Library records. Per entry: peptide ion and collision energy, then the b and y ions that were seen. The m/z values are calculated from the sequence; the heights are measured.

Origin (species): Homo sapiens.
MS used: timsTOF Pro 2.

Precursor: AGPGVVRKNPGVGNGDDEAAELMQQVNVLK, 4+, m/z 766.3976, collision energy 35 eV
BEGIN PEAKS
828.494 999 y7
260.197 929 y2
473.308 913 y4
959.534 902 y8
1015.497 859 y19 2+
1118.045 774 b23 2+
480.271 768 y8 2+
700.435 741 y6
536.813 714 y9 2+
995.982 703 b21 2+
1182.074 660 b24 2+
1052.525 601 b22 2+
860.424 596 b18 2+
283.140 575 b4
637.378 575 b7
572.377 542 y5
895.943 532 b19 2+
1072.618 526 y9
1149.555 483 y22 2+
672.371 424 y12 2+
1044.007 403 y20 2+
794.406 365 y14 2+
879.516 333 b9
931.461 328 b20 2+
795.903 322 b17 2+
1201.661 317 y10
1458.735 290 b29 2+
1272.698 285 y11
END PEAKS

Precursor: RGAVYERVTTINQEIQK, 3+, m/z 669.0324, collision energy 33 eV
BEGIN PEAKS
865.963 999 b15 2+
809.421 937 b14 2+
929.992 849 b16 2+
416.725 766 b7 2+
623.849 709 b11 2+
924.994 704 y16 2+
275.171 678 y2
466.259 616 b8 2+
744.900 611 b13 2+
665.378 569 y11 2+
680.870 564 b12 2+
811.431 523 y13 2+
896.484 518 y15 2+
729.899 487 y12 2+
759.400 440 y6
973.531 419 y8
872.484 362 y7
388.255 357 y3
517.298 326 y4
676.341 316 b6
END PEAKS

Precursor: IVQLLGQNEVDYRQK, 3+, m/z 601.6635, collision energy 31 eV
BEGIN PEAKS
795.915 999 y13 2+
731.886 810 y12 2+
675.344 576 y11 2+
618.802 522 y10 2+
845.450 445 y14 2+
709.363 398 y5
1051.517 384 y8
404.719 377 y6 2+
341.218 353 b3
828.939 330 b14 2+
1179.575 297 y9
594.336 283 y4
590.291 264 y9 2+
1349.681 262 y11
469.241 260 y7 2+
937.474 236 y7
526.262 227 y8 2+
567.386 211 b5
454.302 201 b4
808.431 199 y6
624.408 131 b6
1236.597 126 y10
END PEAKS

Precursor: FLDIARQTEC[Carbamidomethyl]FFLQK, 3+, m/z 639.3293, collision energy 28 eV
BEGIN PEAKS
885.438 999 b14 2+
770.901 775 y12 2+
828.414 754 y13 2+
537.783 428 b9 2+
714.359 386 y11 2+
486.236 371 y7 2+
884.956 362 y14 2+
421.715 341 y6 2+
489.271 308 b4
691.332 293 b11 2+
764.866 293 b12 2+
682.392 290 y5
821.408 284 b13 2+
261.160 278 b2
716.409 275 b6
617.798 269 b10 2+
422.737 257 b7 2+
560.308 236 b5
678.840 230 y10 2+
473.261 221 b8 2+
1234.589 203 b10
842.423 200 y6
376.187 194 b3
971.466 194 y7
945.515 174 b8
1072.513 165 y8
535.324 159 y4
END PEAKS

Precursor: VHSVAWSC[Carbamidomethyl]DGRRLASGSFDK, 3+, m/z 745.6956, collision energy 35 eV
BEGIN PEAKS
999.976 999 y18 2+
906.926 307 y16 2+
778.368 249 y14 2+
956.460 242 y17 2+
597.323 219 y11 2+
927.414 219 b8
324.167 203 b3
237.135 191 b2
871.407 191 y15 2+
1044.987 187 b19 2+
1042.441 161 b9
1068.506 152 y19 2+
423.235 150 b4
END PEAKS

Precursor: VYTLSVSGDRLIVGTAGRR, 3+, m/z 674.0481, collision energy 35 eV
BEGIN PEAKS
679.387 999 y13 2+
364.187 799 b3
772.437 779 y15 2+
879.503 605 y17 2+
807.425 598 b8
617.348 586 y6
663.371 501 b6
828.979 482 y16 2+
263.139 463 b2
652.864 444 b12 2+
829.500 413 y8
560.326 393 y5
549.846 366 y10 2+
607.360 366 y11 2+
923.513 366 b18 2+
716.416 332 y7
564.303 328 b5
922.452 328 b9
961.034 309 y18 2+
388.242 293 y3
635.871 289 y12 2+
1078.553 266 b10
728.921 247 y14 2+
459.279 181 y4
1191.637 150 b11
845.462 135 b17 2+
1270.734 135 y12
END PEAKS

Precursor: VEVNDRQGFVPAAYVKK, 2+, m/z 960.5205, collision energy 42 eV
BEGIN PEAKS
608.377 999 y5
1383.702 669 b13
374.276 547 y3
841.416 382 b7
1144.575 330 b10
1079.625 87 y10
END PEAKS

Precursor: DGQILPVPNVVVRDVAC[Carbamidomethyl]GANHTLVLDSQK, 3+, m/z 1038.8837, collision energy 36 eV
BEGIN PEAKS
1040.573 999 y9
1041.542 798 y19 2+
590.314 640 y5
301.114 560 b3
1157.092 497 b22 2+
864.423 493 y16 2+
1038.039 452 b20 2+
414.198 448 b4
1033.568 412 b10
723.404 394 b7
1294.684 385 y24 2+
1513.743 314 y14
527.282 246 b5
END PEAKS

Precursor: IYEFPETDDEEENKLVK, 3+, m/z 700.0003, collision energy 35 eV
BEGIN PEAKS
773.368 999 y13 2+
724.841 267 y12 2+
911.423 263 y15 2+
277.155 218 b2
660.320 204 y11 2+
406.197 198 b3
1218.585 188 y10
992.955 163 y16 2+
553.266 160 b4
859.488 148 y7
846.902 141 y14 2+
1448.675 138 y12
487.360 121 y4
650.318 108 b5
1103.558 106 y9
995.436 95 b8
988.531 88 y8
1319.633 54 y11
730.446 41 y6
1239.505 34 b10
END PEAKS

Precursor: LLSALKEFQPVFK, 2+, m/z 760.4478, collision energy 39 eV
BEGIN PEAKS
294.181 999 y2
490.302 728 y4
618.361 710 y5
498.329 668 b5
894.472 658 y7
227.175 527 b2
1030.593 518 b9
314.207 500 b3
765.429 397 y6
385.245 392 b4
902.535 383 b8
1135.651 360 y9
755.466 341 b7
1206.688 336 y10
393.250 313 y3
1022.567 313 y8
1373.783 303 b12
626.424 238 b6
1226.714 229 b11
1293.720 51 y11
END PEAKS

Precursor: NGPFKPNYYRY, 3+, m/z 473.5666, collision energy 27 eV
BEGIN PEAKS
875.405 999 y6
438.206 744 y6 2+
624.314 679 y9 2+
502.253 602 y7 2+
338.182 581 y2
652.825 565 y10 2+
575.788 548 y8 2+
1150.568 527 y8
541.259 516 b9 2+
778.352 456 y5
544.288 396 b5
501.246 337 y3
664.309 304 y4
1003.500 239 y7
END PEAKS

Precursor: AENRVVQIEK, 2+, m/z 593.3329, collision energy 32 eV
BEGIN PEAKS
276.155 999 y2
910.510 892 b8
616.366 529 y5
797.426 482 b7
389.239 444 y3
669.368 427 b6
471.231 337 b4
570.299 303 b5
517.298 252 y4
715.435 243 y6
1039.553 115 b9
END PEAKS

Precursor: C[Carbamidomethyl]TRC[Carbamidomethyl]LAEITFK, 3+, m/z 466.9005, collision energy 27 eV
BEGIN PEAKS
381.673 999 b6 2+
578.217 917 b4
289.612 752 b4 2+
762.339 694 b6
395.229 629 y3
691.301 582 b5
294.181 570 y2
619.832 523 y10 2+
708.393 523 y6
508.313 494 y4
891.381 476 b7
262.086 417 b2
637.356 417 y5
1105.513 53 b9
END PEAKS

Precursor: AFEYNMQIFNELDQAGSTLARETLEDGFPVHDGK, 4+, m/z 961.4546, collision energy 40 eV
BEGIN PEAKS
348.155 999 b3
1015.003 759 y19 2+
511.219 674 b4
756.302 640 b6
942.976 491 y17 2+
550.754 464 y10 2+
219.113 383 b2
625.262 379 b5
1387.599 359 b11
400.208 342 y7 2+
892.452 339 y16 2+
1228.606 332 y23 2+
1293.128 311 y24 2+
326.674 301 y6 2+
799.410 295 y7
1265.089 295 b22 2+
456.220 278 y4
1114.551 274 y21 2+
884.361 268 b7
835.910 254 y15 2+
1050.521 254 y20 2+
997.445 224 b8
856.431 220 y8
971.458 217 y9
1100.501 210 y10
1315.613 210 b23 2+
986.492 200 y18 2+
1213.585 200 y11
652.341 183 y6
1544.255 183 y28 2+
1144.513 156 b9
1172.064 149 y22 2+
722.341 122 y13 2+
1258.556 30 b10
END PEAKS